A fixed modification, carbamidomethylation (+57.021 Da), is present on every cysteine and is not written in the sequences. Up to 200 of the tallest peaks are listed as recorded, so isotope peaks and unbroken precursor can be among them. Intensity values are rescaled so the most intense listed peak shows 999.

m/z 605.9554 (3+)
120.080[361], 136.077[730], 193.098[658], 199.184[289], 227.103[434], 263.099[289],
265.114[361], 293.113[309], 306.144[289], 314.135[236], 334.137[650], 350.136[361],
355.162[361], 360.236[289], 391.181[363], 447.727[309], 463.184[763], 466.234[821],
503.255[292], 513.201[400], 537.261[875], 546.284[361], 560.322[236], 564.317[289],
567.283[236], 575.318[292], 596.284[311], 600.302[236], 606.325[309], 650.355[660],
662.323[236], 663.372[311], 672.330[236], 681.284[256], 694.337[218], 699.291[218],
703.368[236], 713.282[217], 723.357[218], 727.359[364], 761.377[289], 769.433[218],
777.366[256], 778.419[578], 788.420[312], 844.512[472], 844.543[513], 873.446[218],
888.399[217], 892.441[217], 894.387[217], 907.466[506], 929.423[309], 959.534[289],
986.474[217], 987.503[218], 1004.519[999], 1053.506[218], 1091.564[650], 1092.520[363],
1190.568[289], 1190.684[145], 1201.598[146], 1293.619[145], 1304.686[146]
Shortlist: {"(ac)-AGYEYVSPEQLAGFDK": 0.90}
Calculated monoisotopic mass: 1814.8363 Da | Mass error: +4.4 ppm | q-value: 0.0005 | Organism: Homo sapiens | Order not fixed by the main ion series: A1-Y3, Y5-V6, G13-K16
Fragment assignments: 466.234 y_4, 537.261 y_5, 650.355 y_6, 778.419 y_7, 907.466 y_8, 1004.519 y_9, 1091.564 y_10, 546.284 y_10++, 334.137 b_3, 463.184 b_4, 761.377 y_7-NH3, 986.474 y_9-H2O, 987.503 y_9-NH3, 306.144 a_3, 314.135 int SPE, 350.136 int GYE, 355.162 int PEQ, 513.201 int GYEY, 120.080 Imm-F, 136.077 Imm-Y

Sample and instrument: The sample originates from Homo sapiens. Conditions of this sample: strain: induced pluripotent stem cell line 606A1, passage 46; material: cell lysate. Peptides were produced with trypsin as the protease. Recorded on TripleTOF 5600.